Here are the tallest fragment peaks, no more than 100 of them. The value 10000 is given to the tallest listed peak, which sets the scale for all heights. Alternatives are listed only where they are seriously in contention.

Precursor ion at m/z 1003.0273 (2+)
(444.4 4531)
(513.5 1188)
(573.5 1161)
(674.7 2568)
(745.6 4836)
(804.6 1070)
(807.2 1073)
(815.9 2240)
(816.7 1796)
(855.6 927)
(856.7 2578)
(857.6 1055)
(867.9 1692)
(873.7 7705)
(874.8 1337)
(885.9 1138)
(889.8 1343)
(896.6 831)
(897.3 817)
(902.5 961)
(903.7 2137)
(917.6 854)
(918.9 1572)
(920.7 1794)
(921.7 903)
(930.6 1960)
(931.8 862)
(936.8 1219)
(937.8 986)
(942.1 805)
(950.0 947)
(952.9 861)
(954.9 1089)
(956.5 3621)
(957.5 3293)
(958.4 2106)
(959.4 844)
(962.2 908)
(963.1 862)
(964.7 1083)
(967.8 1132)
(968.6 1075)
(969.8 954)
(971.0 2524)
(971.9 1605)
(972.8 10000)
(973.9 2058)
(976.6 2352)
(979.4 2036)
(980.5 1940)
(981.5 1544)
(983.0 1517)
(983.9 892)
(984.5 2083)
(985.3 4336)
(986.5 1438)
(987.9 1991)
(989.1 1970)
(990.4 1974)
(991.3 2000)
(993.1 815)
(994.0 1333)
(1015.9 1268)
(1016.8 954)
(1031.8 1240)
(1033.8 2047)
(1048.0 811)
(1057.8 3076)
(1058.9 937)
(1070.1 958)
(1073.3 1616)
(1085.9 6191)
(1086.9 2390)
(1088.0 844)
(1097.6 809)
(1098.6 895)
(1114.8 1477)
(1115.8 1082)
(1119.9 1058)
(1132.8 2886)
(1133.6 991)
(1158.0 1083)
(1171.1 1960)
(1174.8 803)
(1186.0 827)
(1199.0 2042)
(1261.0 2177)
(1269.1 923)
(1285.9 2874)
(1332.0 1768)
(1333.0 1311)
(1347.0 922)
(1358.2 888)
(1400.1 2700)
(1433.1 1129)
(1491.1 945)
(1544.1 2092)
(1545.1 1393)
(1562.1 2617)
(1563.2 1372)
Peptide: LVDDYNSLLVQATEPLSK, probability 0.99
Chemical formula: C89H145N21O31; Monoisotopic mass: 2004.0415 Da; Precursor mass error: -0.7 ppm; Cleavages seen: 11 of 17; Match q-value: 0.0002; Protein match: V-type proton ATPase subunit (SELMODRAFT_176203, D8RLD7); Residues: 78-95
Ions assigned: 444.4 = y4; 573.5 = y5; 674.7 = y6; 745.6 = y7; 873.7 = y8; 972.8 = y9; 1085.9 = y10; 1199.0 = y11; 1285.9 = y12; 1400.1 = y13; 897.3 = y16^2; 920.7 = b8; 1033.8 = b9; 1132.8 = b10; 1261.0 = b11; 1332.0 = b12; 1562.1 = b14; 855.6 = y8-H2O; 856.7 = y8-NH3; 902.5 = b8-H2O; 903.7 = b8-NH3; 1114.8 = b10-H2O; 857.6 = y8-NH3 13C; 874.8 = y8 13C; 921.7 = b8 13C; 973.9 = y9 13C; 1086.9 = y10 13C; 1133.6 = b10 13C; 1333.0 = b12 13C

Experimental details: The sample under study is from Selaginella moellendorffii. Sample conditions: run type: fraction series; material: green tissue; extract: native protein extract, size exclusion chromatography; fraction: SEC fraction 04. Cleaved with trypsin. Data acquired on Orbitrap Fusion Lumos. Fragment m/z values are accurate only to about 0.5.